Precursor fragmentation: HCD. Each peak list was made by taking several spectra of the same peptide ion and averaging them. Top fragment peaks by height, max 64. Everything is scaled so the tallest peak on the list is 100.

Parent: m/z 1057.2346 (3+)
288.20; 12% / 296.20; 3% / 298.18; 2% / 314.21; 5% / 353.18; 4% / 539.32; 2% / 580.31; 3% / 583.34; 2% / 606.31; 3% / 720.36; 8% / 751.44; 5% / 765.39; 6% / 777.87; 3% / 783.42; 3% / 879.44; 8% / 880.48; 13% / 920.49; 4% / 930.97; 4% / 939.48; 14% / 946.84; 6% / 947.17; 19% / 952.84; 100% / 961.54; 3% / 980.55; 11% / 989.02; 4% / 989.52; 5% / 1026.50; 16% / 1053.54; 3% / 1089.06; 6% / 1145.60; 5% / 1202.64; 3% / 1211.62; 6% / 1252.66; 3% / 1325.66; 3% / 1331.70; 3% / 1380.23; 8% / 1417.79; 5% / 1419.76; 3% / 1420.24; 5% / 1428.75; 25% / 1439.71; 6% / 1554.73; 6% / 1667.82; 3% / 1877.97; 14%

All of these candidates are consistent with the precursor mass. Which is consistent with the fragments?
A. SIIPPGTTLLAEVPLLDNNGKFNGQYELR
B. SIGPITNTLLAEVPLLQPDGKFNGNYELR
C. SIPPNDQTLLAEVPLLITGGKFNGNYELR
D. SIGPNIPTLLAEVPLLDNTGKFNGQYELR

A, SIIPPGTTLLAEVPLLDNNGKFNGQYELR. Matched ions (b and y): 24 for A, 4 for B, 3 for C and 7 for D.

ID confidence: 99%
Fragment assignments:
| m/z | ion |
|---|---|
| 952.84 | y26^3+ |
| 1428.75 | y26^2+ |
| 1026.50 | y8 |
| 939.48 | y16^2+ |
| 1877.97 | y16 |
| 288.20 | y2 |
| 1380.23 | y25^2+ |
| 720.36 | y12^2+ |
| 879.44 | y7 |
| 1439.71 | y12 |
| 1554.73 | y13 |
| 1089.06 | y19^2+ |
| 765.39 | y6 |
| 1211.62 | y10 |
| 989.52 | y17^2+ isotope |
| 1420.24 | y26-NH3^2+ |
| 1145.60 | y20^2+ |
| 314.21 | b3 |
| 930.97 | y16-NH3^2+ |
| 989.02 | y17^2+ |
| 353.18 | int PPGT |
| 777.87 | y13^2+ |
| 580.31 | y4 |
| 1325.66 | y11 |
| 606.31 | y10^2+ |
| 1053.54 | y18^2+ |
| 296.20 | b3-H2O |
| 1331.70 | y24^2+ |
| 1667.82 | y14 |
| 1252.66 | y22^2+ |
| 583.34 | int PGTTLL |